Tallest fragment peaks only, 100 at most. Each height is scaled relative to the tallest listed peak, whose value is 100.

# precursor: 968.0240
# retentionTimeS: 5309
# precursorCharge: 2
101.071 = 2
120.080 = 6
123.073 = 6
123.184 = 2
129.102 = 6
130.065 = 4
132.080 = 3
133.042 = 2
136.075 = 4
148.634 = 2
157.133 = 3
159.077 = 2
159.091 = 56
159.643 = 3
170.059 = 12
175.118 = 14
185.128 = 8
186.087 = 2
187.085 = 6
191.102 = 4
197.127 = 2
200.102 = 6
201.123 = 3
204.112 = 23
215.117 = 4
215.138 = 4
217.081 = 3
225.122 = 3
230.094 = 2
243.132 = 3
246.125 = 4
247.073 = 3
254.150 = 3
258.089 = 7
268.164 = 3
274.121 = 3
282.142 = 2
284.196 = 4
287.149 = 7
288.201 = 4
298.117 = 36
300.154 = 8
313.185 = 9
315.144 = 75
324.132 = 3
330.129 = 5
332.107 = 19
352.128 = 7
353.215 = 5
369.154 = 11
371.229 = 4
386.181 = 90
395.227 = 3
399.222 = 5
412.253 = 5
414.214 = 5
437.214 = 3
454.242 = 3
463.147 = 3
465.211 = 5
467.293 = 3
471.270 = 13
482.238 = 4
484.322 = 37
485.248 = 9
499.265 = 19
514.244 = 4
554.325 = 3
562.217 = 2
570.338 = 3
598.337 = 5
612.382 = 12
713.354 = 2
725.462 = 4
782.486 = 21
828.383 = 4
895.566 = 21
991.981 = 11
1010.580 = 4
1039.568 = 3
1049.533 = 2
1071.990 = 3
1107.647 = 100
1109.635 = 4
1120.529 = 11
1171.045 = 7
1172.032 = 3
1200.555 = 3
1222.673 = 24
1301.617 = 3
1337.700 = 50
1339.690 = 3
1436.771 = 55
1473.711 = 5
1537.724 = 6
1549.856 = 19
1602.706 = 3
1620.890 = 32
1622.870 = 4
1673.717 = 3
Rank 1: WQAIVDDPDLGLQPVIR
Assignment confidence: confident, 99%
Modified residues: none | Elemental formula: C88H139N23O26 | Cleavages seen: 13 of 16 | Measured neutral mass: 1934.033 Da | Residues the ladder does not order: W1-Q2, P8-D9, P14-V15
Peak annotations: immonium Q = 101.071 | internal AI-28 = 157.133 | immonium W = 159.091 | y_1 = 175.118 | internal AI = 185.128 | internal PV = 197.127 | internal QA = 200.102 | internal AIV = 284.196 | a_2 = 287.149 | y_2 = 288.201 | b_2-17 = 298.117 | internal QAI = 313.185 | b_2 = 315.144 | internal VDD = 330.129 | b_3-17 = 369.154 | b_3 = 386.181 | internal AIVD = 399.222 | internal QAIV = 412.253 | y_4-17 = 467.293 | a_4 = 471.270 | b_4-17 = 482.238 | y_4 = 484.322 | b_4 = 499.265 | y_10(2+) = 554.325 | a_5 = 570.338 | b_5 = 598.337 | y_5 = 612.382 | b_6 = 713.354 | y_6 = 725.462 | y_7 = 782.486 | b_7 = 828.383 | y_8 = 895.566 | y_10 = 1107.647 | y_11 = 1222.673 | y_12 = 1337.700 | y_13 = 1436.771 | y_14 = 1549.856 | y_15 = 1620.890

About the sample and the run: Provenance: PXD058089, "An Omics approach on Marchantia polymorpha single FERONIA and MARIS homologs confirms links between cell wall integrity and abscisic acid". The specimen is from Marchantia polymorpha. Sample conditions: run type: fraction series; material: thallus with rhizoids; pooled conditions: Tak-1, Tak-2, Mpfer-1, Mpmri-1; extract: strong cation exchange fractionation; fraction: SCX fraction 7. The protease used was trypsin. Instrument used: Q Exactive Plus. Fragmentation used: HCD.